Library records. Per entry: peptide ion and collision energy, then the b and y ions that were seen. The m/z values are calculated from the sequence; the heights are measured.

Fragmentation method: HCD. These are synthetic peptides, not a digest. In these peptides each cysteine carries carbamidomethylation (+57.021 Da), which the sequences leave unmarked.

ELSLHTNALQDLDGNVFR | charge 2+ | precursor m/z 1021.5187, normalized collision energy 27
175.119 -> 29 = y1
330.166 -> 14 = b3
580.309 -> 57 = b5
592.320 -> 100 = y5
681.357 -> 43 = b6
795.400 -> 14 = b7
800.397 -> 100 = y14^2
820.431 -> 43 = y7
856.939 -> 14 = y15^2
866.437 -> 29 = b8
900.455 -> 43 = y16^2
935.458 -> 29 = y8
979.521 -> 29 = b9
1063.517 -> 57 = y9
1176.601 -> 43 = y10
1222.606 -> 29 = b11
1247.638 -> 29 = y11
1361.681 -> 43 = y12
1450.717 -> 29 = b13
1462.729 -> 86 = y13
1599.787 -> 29 = y14

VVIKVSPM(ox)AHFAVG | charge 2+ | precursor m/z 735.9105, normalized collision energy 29
175.108 -> 7 = y2
199.144 -> 87 = b2
246.145 -> 2 = y3
312.228 -> 24 = b3
393.213 -> 4 = y4
440.323 -> 15 = b4
530.272 -> 13 = y5
539.392 -> 41 = b5
539.807 -> 60 = b10^2
580.300 -> 24 = y11^2
601.309 -> 5 = y6
613.342 -> 52 = b11^2
626.424 -> 16 = b6
636.842 -> 30 = y12^2
648.860 -> 100 = b12^2
686.376 -> 6 = y13^2
698.394 -> 68 = b13^2
748.345 -> 2 = y7
845.397 -> 30 = y8
870.512 -> 2 = b8
932.429 -> 42 = y9
941.549 -> 10 = b9
1031.498 -> 38 = y10
1078.608 -> 8 = b10
1159.593 -> 22 = y11
1272.677 -> 11 = y12

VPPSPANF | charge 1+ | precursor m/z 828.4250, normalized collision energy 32
197.128 -> 17 = b2
280.129 -> 10 = y2
294.181 -> 3 = b3
351.166 -> 2 = y3
381.213 -> 8 = b4
448.219 -> 35 = y4
535.251 -> 5 = y5
549.303 -> 3 = b6
632.304 -> 14 = y6
663.346 -> 3 = b7
729.357 -> 100 = y7

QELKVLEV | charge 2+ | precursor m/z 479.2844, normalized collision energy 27
118.086 -> 100 = y1
247.129 -> 26 = y2
258.108 -> 21 = b2
360.213 -> 9 = y3
371.193 -> 8 = b3
420.745 -> 25 = b7^2
459.281 -> 5 = y4
499.287 -> 4 = b4
587.376 -> 27 = y5
598.356 -> 14 = b5
700.460 -> 40 = y6
711.440 -> 19 = b6
829.503 -> 10 = y7
840.483 -> 24 = b7

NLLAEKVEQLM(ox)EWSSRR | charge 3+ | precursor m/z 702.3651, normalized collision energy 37
175.119 -> 48 = y1
228.134 -> 100 = b2
331.220 -> 4 = y2
341.218 -> 55 = b3
346.185 -> 7 = y5^2
410.707 -> 2 = y6^2
412.255 -> 5 = b4
418.252 -> 4 = y3
505.284 -> 5 = y4
604.796 -> 9 = y9^2
643.345 -> 2 = b11^2
669.317 -> 18 = y10^2
691.363 -> 16 = y5
718.851 -> 21 = y11^2
782.899 -> 20 = y12^2
820.406 -> 9 = y6
844.422 -> 2 = b14^2
847.420 -> 20 = y13^2
882.939 -> 50 = y14^2
887.938 -> 7 = b15^2
897.504 -> 2 = b8
939.481 -> 30 = y15^2
996.023 -> 2 = y16^2